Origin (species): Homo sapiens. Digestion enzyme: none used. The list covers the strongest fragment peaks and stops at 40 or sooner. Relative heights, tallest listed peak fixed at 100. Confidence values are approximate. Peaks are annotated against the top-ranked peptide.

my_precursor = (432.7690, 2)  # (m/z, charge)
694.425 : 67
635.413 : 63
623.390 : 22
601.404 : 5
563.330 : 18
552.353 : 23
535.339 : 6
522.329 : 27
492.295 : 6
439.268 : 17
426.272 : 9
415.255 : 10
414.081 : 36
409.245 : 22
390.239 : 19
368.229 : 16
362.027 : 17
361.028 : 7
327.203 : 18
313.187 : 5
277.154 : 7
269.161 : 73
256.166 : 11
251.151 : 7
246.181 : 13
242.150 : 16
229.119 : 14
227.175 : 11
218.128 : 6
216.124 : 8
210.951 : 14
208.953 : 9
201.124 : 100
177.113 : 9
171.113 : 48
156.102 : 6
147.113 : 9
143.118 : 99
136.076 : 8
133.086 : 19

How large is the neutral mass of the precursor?
It comes to 863.523 Da, via (m/z − 1.00728) × 2.

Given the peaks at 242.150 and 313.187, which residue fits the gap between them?
The distance between the peaks is 71.037, which fits the residue mass of alanine (A), 71.037.

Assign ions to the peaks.
ion	m/z
a2	143.12
b2	171.11
b3	242.15
y2-18	251.15
internal LAA	256.17
y2	269.16
b4	313.19
internal AALA	327.20
y3	368.23
b5	426.27
y4	439.27
y5	552.35
y6	623.39
y7	694.43

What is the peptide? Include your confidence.
GLAALAVHL
Estimated probability: 0.99

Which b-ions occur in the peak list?
b2, b3, b4 and b5.

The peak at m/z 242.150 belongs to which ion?
m/z 242.150, ion b3, the first 3 residues (GLA), charge 1+.

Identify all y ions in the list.
y2, y3, y4, y5, y6 and y7.

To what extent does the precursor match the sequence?
The theoretical m/z is 432.7687, which gives an error of +0.6 ppm.